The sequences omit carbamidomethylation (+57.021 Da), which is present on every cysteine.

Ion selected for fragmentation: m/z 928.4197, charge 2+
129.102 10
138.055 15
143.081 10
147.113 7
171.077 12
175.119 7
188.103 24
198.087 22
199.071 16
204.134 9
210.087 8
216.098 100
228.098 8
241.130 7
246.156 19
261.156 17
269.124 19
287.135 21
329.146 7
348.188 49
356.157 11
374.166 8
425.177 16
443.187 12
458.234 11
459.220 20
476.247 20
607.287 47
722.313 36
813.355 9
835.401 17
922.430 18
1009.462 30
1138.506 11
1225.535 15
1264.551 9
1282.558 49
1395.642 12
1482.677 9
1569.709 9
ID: NTASSLGSESSLDMQSGGK 99%
PTMs: none
Calculated mass: 1854.8265 Da
Share of listed intensity explained: 84%
Cleavages seen: 17 of 18
From protein: Uncharacterized protein TP-0789 domain-containing protein (TDE_0468, Q73QH5)
Location: 34-52
Protein's organism: Treponema denticola
Peak assignments:
129.102 10 y1-H2O
138.055 15 none
143.081 10 none
147.113 7 y1
171.077 12 none
175.119 7 none
188.103 24 a2
198.087 22 b2-H2O
199.071 16 b2-NH3
204.134 9 y2
210.087 8 none
216.098 100 b2
228.098 8 none
241.130 7 none
246.156 19 none
261.156 17 y3
269.124 19 b3-H2O
287.135 21 b3
329.146 7 none
348.188 49 y4
356.157 11 b4-H2O
374.166 8 b4
425.177 16 none
443.187 12 b5-H2O
458.234 11 y5-H2O
459.220 20 y5-NH3
476.247 20 y5
607.287 47 y6
722.313 36 y7
813.355 9 none
835.401 17 y8
922.430 18 y9
1009.462 30 y10
1138.506 11 y11
1225.535 15 y12
1264.551 9 y13-H2O
1282.558 49 y13
1395.642 12 y14
1482.677 9 y15
1569.709 9 y16

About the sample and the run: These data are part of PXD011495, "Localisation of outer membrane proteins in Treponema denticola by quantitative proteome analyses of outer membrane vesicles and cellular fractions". Species: Treponema denticola ATCC 35405. Experimental condition: strain: ATCC 35405. Enzyme: trypsin. The measurements were made on Q Exactive.